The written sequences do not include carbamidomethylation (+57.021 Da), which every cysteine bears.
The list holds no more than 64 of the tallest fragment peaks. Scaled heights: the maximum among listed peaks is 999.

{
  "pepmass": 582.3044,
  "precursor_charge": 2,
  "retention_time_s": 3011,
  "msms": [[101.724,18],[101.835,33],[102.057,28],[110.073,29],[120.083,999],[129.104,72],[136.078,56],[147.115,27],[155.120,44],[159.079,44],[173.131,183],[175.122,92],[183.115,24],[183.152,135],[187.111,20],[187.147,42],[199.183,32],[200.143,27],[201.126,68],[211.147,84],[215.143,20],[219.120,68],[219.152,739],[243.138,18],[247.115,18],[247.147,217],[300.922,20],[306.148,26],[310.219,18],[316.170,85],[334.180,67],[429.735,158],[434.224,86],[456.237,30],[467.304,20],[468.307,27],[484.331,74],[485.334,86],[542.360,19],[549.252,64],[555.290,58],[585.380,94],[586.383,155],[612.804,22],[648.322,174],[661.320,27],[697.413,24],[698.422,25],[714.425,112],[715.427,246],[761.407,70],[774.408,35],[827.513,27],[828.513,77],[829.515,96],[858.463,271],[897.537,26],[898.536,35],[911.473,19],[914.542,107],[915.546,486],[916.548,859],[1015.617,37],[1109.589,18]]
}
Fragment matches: y1 +R at 175.122; y4 +AGM at 434.224; y5 +D at 549.252; y6 +V at 648.322; y7 +I at 761.407; y8 +P at 858.463; y8++ at 429.735; b2 +TG at 159.079; b3 +F at 306.148; PIV internal at 310.219; immonium F at 120.083
Candidate peptides: {"TGFPIVDAGMR": 0.99}
Calculated monoisotopic mass: 1162.5805 Da; Matched intensity: 29%; Backbone bonds with an ion: 7 of 10; Precursor neutral mass: 1162.594 Da; Residues whose order the peaks leave open: T1-G2, A8-M10
Likely also present: FVSIETPIVR, 2+, precursor 580.85. Ions: b2 at 247.147; b3 at 334.180; y4 at 484.331; y5 at 585.380; y6 at 714.425; y7 at 827.513; y8 at 914.542

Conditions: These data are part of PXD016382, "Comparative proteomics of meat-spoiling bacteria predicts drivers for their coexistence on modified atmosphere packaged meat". Recorded for this sample: material: bacterial cells; medium: meat simulation medium; time: exponential growth phase. Protease used: trypsin. Instrument used: Q Exactive HF-X. Fragmentation used: HCD.